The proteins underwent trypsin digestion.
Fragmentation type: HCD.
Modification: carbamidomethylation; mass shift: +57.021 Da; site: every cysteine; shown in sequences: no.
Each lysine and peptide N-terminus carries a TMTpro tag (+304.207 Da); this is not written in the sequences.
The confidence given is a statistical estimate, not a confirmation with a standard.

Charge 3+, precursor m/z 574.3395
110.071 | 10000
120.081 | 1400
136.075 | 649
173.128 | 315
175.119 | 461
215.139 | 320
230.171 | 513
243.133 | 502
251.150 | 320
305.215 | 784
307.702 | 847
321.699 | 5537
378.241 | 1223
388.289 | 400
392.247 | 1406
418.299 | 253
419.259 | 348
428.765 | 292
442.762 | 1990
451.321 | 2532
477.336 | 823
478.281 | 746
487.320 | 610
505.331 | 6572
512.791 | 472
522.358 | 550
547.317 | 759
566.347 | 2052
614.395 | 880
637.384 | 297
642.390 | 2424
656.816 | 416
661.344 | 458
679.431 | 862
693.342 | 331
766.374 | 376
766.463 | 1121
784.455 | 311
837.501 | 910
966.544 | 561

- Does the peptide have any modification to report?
  No modifications to list.

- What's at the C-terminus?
  Lysine, symbol K.

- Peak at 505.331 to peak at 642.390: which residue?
  That is a gap of 137.059, so it matches histidine (H) (residue mass 137.059).

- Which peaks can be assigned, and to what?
  y1 at 451.321, y2 at 566.347, y3 at 679.431, y4 at 766.463, y5 at 837.501, y6 at 966.544, b1 at 392.247, b2 at 505.331, b3 at 642.390, b3++ at 321.699, b4++ at 378.241, b5++ at 442.762, b6++ at 478.281, b2-H2O at 487.320, b7-H2O++ at 512.791, a2 at 477.336, a3 at 614.395, int LE-CO at 215.139, int LE at 243.133, int LH at 251.150, immonium H at 110.071, tag ion at 305.215

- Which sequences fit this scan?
  SLHLEASLDK (confident)